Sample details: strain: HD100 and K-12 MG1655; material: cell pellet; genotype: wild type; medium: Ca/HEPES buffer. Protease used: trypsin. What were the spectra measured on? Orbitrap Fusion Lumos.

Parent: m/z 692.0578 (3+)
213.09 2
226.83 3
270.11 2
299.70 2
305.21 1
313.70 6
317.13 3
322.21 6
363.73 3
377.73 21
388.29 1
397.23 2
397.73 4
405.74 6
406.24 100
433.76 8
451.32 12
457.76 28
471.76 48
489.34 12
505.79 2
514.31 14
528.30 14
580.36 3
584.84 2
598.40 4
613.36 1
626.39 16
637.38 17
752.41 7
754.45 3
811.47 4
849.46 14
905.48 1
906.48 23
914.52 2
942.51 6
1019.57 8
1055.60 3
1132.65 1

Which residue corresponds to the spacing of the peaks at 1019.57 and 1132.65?
That is a gap of 113.08, so it matches leucine or isoleucine (L/I) (residue mass 113.08).

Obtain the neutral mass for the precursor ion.
Take the m/z, subtract 1.00728, multiply what remains by 3, and you get 2073.152 Da.

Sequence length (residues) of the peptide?
14 residues long.

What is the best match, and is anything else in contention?
[TMTpro]-LAHQGMILGPDGEK[TMTpro]
Match confidence: high
Close rivals: -

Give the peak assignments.
ion	m/z
internal PD	213.09
internal GPD	270.11
tag ion	305.21
b3^2+	313.70
internal QGM	317.13
b4^2+	377.73
b5-H2O^2+	397.23
b5-NH3^2+	397.73
b5^2+	406.24
y1	451.32
b6^2+	471.76
b2	489.34
b7^2+	528.30
y2	580.36
b8^2+	584.84
a3	598.40
b9^2+	613.36
b3	626.39
y3	637.38
y4	752.41
b4	754.45
b5	811.47
y5	849.46
y6	906.48
a6	914.52
b6	942.51
y7	1019.57
b7	1055.60
y8	1132.65

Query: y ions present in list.
y1, y2, y3, y4, y5, y6, y7 and y8.

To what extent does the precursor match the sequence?
m/z calculated: 692.0585. Resulting error: -1.1 ppm.

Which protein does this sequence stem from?
Leucine--tRNA ligase (leuS, Q6MQU3), residues 556 to 569.

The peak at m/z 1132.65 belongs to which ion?
At m/z 1132.65 the ion is y8, which denotes the last 8 residues (ILGPDGEK), charge 1+.